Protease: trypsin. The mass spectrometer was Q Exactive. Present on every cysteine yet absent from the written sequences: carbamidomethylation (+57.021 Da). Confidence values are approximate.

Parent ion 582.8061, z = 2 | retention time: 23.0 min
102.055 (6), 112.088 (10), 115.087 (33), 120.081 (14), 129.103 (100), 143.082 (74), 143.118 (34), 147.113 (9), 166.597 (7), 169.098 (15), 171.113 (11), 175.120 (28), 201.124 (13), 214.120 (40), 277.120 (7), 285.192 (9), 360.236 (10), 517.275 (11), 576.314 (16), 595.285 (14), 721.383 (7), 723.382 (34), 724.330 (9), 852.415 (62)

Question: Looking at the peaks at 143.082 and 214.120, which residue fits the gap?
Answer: They sit 71.038 apart, and that matches alanine (A) (residue mass 71.037).

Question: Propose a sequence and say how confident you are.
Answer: AAAVEFSEGRK - near certain, 99%

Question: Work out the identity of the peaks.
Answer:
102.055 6 immonium E
112.088 10 immonium R-NH3
115.087 33 a2
120.081 14 immonium F
129.103 100 y1-H2O
143.082 74 b2
143.118 34 internal AV-CO
147.113 9 y1
166.597 7 ?
169.098 15 ?
171.113 11 internal AV
175.120 28 ?
201.124 13 ?
214.120 40 b3
277.120 7 internal EF
285.192 9 ?
360.236 10 y3
517.275 11 ?
576.314 16 y5
595.285 14 ?
721.383 7 ?
723.382 34 y6
724.330 9 ?
852.415 62 ?